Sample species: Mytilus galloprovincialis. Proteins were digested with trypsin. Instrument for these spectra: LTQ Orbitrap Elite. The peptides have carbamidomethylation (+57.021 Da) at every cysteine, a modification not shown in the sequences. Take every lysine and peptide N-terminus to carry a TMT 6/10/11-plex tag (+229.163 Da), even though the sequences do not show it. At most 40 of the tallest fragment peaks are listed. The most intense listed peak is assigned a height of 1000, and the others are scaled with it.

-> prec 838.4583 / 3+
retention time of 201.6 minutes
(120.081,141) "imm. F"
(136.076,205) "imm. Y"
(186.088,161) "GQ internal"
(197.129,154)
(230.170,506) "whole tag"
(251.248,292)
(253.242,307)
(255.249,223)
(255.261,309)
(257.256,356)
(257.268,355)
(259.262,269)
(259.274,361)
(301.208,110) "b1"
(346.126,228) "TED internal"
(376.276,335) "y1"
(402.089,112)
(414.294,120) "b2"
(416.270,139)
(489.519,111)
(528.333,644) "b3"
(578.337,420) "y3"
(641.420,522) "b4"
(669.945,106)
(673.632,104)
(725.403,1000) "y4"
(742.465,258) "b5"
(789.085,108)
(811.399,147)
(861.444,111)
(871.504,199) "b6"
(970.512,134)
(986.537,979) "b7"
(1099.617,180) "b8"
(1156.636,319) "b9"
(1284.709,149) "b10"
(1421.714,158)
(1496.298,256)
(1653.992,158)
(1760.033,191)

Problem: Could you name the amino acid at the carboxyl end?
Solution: Lysine (K).

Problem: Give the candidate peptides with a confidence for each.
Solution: ALNITEDLGQIDYIFSDK (almost certain)

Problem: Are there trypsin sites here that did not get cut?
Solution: None.

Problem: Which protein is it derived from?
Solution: Phospholipid-transporting ATPase (MGAL_10B042047, A0A8B6CW68), residues 194 to 211.

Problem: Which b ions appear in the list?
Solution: b1, b2, b3, b4, b5, b6, b7, b8, b9 and b10.

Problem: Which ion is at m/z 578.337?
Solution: m/z 578.337, ion y3, the last 3 residues (SDK), charge 1+.